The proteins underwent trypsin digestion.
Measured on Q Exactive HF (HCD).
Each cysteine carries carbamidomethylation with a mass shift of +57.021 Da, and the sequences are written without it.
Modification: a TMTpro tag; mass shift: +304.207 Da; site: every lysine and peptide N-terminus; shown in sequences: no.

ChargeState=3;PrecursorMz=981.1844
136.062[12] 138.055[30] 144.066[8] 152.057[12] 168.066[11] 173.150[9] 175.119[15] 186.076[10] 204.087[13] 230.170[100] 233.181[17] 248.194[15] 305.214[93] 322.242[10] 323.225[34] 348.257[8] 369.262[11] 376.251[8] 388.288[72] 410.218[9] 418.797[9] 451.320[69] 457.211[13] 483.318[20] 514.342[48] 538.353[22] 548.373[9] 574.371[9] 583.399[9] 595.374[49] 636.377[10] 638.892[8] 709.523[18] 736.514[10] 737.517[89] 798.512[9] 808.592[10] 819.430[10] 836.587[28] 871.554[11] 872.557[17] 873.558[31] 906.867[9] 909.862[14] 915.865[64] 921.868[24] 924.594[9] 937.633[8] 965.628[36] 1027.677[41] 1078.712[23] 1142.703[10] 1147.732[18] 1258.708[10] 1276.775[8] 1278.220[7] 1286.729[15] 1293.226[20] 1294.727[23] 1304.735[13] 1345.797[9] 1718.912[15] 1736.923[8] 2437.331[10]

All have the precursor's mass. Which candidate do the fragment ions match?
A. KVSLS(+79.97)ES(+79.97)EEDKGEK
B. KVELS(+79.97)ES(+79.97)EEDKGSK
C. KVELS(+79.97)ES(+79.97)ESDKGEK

Best fit: B

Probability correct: 0.99
Matched peaks: 451.320: y1, 538.353: y2, 595.374: y3, 1027.677: y4, 514.342: y4++, 1142.703: y5, 636.377: y6++, 737.517: b1, 369.262: b1++, 836.587: b2, 418.797: b2++, 965.628: b3, 483.318: b3++, 1078.712: b4, 1147.732: b5-H3PO4, 574.371: b5-H3PO4++, 1276.775: b6-H3PO4, 638.892: b6-H3PO4++, 709.523: a1, 808.592: a2, 937.633: a3, 305.214: whole tag